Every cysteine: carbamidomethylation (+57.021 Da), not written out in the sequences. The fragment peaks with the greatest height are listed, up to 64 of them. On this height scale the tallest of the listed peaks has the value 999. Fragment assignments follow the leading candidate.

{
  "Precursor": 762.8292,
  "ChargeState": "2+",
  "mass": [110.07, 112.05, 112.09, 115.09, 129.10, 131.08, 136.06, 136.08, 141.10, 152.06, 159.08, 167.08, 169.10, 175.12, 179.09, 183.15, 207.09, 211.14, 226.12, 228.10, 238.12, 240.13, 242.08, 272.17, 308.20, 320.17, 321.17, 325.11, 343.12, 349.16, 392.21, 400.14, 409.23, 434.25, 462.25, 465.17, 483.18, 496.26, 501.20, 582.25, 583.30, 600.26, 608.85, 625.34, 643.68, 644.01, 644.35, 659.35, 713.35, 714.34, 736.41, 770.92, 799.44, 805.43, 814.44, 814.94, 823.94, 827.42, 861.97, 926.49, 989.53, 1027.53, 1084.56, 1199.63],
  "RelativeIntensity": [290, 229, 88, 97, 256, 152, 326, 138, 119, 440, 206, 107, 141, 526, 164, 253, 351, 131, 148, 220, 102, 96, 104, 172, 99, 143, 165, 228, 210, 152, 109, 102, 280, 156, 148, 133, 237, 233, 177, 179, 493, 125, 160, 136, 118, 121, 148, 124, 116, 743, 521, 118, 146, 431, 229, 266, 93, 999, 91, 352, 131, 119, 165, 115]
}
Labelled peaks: 175.12 -> y1 +R, 409.23 -> y3 +PH, 496.26 -> y4 +S, 583.30 -> y5 +S, 714.34 -> y6 +M, 827.42 -> y7 +L, 926.49 -> y8 +V, 1027.53 -> y9 +T, 1084.56 -> y10 +G, 159.08 -> b2 +SA, 392.21 -> y3-NH3, 228.10 -> b3-H3PO4, 343.12 -> b4-H3PO4, 400.14 -> b5-H3PO4, 501.20 -> b6-H3PO4, 600.26 -> b7-H3PO4, 713.35 -> b8-H3PO4, 131.08 -> a2, 110.07 -> immonium H, 112.09 -> immonium R-NH3
Best match: SAS[Phospho]DGTVLMSSPHR (confidence 90%); or S[Phospho]ASDGTVLMSSPHR (confidence 5%)
Elemental formula: C58H98N19O25PS
Explained intensity: 42%
Taxon: Neurospora crassa

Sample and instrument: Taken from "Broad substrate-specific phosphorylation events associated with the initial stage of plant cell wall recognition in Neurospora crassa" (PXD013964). The sample was taken from Neurospora crassa. The protease used was trypsin. Spectra were acquired on Q Exactive.